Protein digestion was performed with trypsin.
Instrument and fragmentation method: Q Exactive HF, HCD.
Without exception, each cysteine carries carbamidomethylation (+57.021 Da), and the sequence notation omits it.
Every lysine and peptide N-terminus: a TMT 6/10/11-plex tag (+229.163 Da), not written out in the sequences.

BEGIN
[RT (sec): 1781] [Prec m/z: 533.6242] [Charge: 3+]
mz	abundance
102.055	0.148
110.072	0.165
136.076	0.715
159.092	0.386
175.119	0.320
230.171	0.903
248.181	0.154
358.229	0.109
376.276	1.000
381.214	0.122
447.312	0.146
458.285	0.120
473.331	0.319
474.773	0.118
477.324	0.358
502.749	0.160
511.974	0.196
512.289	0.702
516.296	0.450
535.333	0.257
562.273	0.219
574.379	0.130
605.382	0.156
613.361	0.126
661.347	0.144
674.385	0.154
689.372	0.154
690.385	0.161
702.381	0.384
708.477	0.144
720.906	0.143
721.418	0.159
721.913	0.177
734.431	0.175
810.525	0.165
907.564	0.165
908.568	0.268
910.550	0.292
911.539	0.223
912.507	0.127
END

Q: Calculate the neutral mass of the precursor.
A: The value is 1597.851 Da, the product of (m/z − 1.00728) and 3.

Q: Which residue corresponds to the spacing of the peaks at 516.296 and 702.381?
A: For a gap of 186.085, the match is tryptophan (W), with residue mass 186.079.

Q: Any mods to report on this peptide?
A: No, none to report.

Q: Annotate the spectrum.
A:
y1: 376.276
cleaved tag: 230.171
imm(Y): 136.076
b3: 516.296
imm(W): 159.092
b4: 702.381
y2: 477.324
y4: 734.431
y3: 605.382
a4: 674.385
imm(E): 102.055

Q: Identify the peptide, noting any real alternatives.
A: GTQWYEQTK
Match probability: 99%

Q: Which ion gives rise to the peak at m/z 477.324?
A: The peak at m/z 477.324 is the ion y2, which here means the last 2 residues (TK), charge 1+.

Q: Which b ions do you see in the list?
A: b3 and b4.